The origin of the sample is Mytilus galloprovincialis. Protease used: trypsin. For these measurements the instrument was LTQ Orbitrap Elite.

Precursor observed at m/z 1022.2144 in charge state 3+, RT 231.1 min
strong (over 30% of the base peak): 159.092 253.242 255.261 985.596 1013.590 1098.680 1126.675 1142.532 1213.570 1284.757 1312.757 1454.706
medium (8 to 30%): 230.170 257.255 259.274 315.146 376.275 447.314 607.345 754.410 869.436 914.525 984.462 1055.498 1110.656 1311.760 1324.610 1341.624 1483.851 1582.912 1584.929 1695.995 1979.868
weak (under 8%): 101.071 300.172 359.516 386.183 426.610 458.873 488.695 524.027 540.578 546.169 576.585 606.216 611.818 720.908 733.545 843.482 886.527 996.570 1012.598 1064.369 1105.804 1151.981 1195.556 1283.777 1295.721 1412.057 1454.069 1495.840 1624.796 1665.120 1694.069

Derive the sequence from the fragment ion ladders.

The precursor has m/z 1022.2144 and charge 3+, which gives a neutral mass of 3063.621 Da.

We read the y series from the C-terminus, starting from water plus a proton (19.018):
y1 376.275: +357.257 = K(+229.16)
y2 447.314: +71.039 = A
y3 607.345: +160.031 = C(+57.02)
y4 754.410: +147.065 = F
y5 869.436: +115.026 = D
y6 984.462: +115.026 = D
y7 1055.498: +71.036 = A
y8 1142.532: +87.034 = S
y9 1213.570: +71.038 = A
y10 1341.624: +128.054 = Q
y11 1454.706: +113.082 = L/I
Delta (MH+ - last y): 1609.92 = a stretch that the mass alone does not identify

b ladder from the N-terminus, baseline proton = 1.007:
b ion 843.482: +842.475 = a stretch that the mass alone does not identify
b ion 914.525: +71.043 = A
b ion 1013.590: +99.065 = V
b ion 1126.675: +113.085 = L/I
b ion 1312.757: +186.082 = W

Given the precursor mass, the b ion at 1312.757 and the y ion at 1454.706 break bonds that are 298.17 apart: a stretch that the mass alone does not identify

Partial sequence: [842.475 Da]AVLW[298.17 Da]LQASADDFC(cam)AK(tmt). L = Leu or Ile.

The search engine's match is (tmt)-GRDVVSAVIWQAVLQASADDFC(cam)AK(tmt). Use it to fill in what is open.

Gap 842.475 -> (tmt)-GRDVVS (842.481)
Gap 298.17 -> QAV (298.164)
Total: 3063.622 Da calculated, 3063.621 Da from the precursor.

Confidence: secure
Interpreted peaks: b9 = 1126.675; b8 = 1013.590; y9 = 1213.570; a9 = 1098.680; a8 = 985.596; b10 = 1312.757; y8 = 1142.532; imm(W) = 159.092; a10 = 1284.757; y11 = 1454.706; y5 = 869.436; b7 = 914.525; y4 = 754.410; y6 = 984.462; y3 = 607.345; y10 = 1341.624; y10-NH3 = 1324.610; y1 = 376.275; tag ion = 230.170; WQ internal = 315.146; y2 = 447.314; y7 = 1055.498; b10-NH3 = 1295.721; y9-H2O = 1195.556; WQA internal = 386.183; a7 = 886.527; b8-NH3 = 996.570; b6 = 843.482; imm(Q) = 101.071; b11++ = 720.908; IW internal = 300.172